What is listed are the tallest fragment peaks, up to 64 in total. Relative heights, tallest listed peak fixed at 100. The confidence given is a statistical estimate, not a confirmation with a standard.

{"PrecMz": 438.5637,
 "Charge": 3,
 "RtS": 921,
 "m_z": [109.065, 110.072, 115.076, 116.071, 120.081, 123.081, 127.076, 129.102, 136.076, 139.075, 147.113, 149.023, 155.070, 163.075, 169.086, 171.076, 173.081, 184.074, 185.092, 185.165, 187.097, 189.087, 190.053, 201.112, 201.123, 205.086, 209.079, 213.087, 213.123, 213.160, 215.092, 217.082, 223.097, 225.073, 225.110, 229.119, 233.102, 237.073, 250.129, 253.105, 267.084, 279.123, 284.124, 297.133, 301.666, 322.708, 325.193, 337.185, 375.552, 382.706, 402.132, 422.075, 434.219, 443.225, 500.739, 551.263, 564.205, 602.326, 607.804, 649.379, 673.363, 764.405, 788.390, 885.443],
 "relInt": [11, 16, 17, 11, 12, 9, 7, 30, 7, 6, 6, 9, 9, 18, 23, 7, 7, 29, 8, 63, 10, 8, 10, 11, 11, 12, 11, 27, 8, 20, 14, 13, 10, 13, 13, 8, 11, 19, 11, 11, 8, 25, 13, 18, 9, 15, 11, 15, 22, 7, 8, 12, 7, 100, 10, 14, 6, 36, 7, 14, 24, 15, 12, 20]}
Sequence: VLTDPDAPSRKD
Certainty: near certain
Monoisotopic mass: 1312.6623 Da | Precursor mass error: +5.3 ppm | Matched intensity: 36% | Protein: Phosphatidylethanolamine-binding protein 1 (Pebp1, P70296) | Residues: 67-78 | Neutral mass: 1312.669 Da | Order taken from the database: P8-D12
Annotation: 185.165 (a2), 201.112 (y3-NH3++), 213.160 (b2), 284.124 (int PDA), 301.666 (y5++), 337.185 (y6++), 434.219 (y8-H2O++), 443.225 (y8++), 500.739 (y9++), 551.263 (y10++), 602.326 (y5), 607.804 (y11++), 673.363 (y6), 788.390 (y7), 885.443 (y8)

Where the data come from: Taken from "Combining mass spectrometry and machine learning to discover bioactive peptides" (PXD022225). The biological material was derived from Mus musculus. Experimental condition: material: brain; strain: C57BL/KS; genotype: Lepr db/+; health: lean control; time: age 15 weeks. Digestion: none; peptides measured without protease treatment. Fragmentation method: HCD.